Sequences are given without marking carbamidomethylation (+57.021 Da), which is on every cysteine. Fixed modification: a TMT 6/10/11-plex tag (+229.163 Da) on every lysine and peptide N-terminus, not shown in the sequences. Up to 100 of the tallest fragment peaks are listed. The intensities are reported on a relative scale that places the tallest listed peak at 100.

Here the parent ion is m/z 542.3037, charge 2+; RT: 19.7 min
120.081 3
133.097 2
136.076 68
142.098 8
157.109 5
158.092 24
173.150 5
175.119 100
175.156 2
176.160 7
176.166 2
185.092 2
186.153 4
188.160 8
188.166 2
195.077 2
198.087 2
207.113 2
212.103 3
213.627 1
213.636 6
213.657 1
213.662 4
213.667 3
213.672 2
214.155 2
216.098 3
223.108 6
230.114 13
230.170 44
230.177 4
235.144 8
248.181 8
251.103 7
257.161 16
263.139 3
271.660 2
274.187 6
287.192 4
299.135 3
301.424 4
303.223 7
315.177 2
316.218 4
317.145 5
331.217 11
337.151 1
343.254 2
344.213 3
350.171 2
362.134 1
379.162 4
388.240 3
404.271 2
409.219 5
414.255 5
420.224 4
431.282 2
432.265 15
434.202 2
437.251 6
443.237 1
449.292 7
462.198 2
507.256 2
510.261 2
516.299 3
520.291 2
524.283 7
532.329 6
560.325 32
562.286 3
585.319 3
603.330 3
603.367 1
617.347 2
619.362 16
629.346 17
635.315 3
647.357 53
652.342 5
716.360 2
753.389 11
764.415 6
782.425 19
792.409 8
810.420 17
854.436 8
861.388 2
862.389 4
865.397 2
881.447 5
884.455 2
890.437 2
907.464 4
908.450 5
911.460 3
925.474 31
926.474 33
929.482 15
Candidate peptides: {"TTQSYVR": "99%"}
Elemental formula: C44[13C]4H79N12[15N]O15
Explained intensity: 68%
Bond coverage: 6 of 6
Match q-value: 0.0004
Order not shown by the fragments: none
Ions assigned: immonium Y at 136.076 | y1-H2O at 157.109 | y1-NH3 at 158.092 | y1 at 175.119 | int. QS-H2O at 198.087 | int. TQ-H2O at 212.103 | int. QS at 216.098 | int. SY-CO at 223.108 | int. TQ at 230.114 | whole tag at 230.170 | int. YV-CO at 235.144 | int. SY at 251.103 | y2-NH3 at 257.161 | int. YV at 263.139 | y2 at 274.187 | int. TQS-H2O at 299.135 | a1 at 303.223 | int. TQS at 317.145 | b1 at 331.217 | int. SYV at 350.171 | int. QSY at 379.162 | a2 at 404.271 | b2-H2O at 414.255 | y3-NH3 at 420.224 | b2 at 432.265 | y3 at 437.251 | y4-NH3 at 507.256 | y4 at 524.283 | a3 at 532.329 | b3 at 560.325 | a4 at 619.362 | b4-H2O at 629.346 | y5-NH3 at 635.315 | b4 at 647.357 | y5 at 652.342 | y6 at 753.389 | a5 at 782.425 | b5-H2O at 792.409 | b5 at 810.420

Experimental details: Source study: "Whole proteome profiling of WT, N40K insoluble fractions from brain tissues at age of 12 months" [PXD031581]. The specimen is from Mus musculus. Recorded for this sample: run type: fraction series; material: hippocampus; time: 12 months of age; extract: RIPA-insoluble fraction (8 M urea, 2% SDS); tmt mix: wild type and N40K transgenic; fraction: 34. Cleavage enzyme: trypsin. Measured on Q Exactive HF (HCD).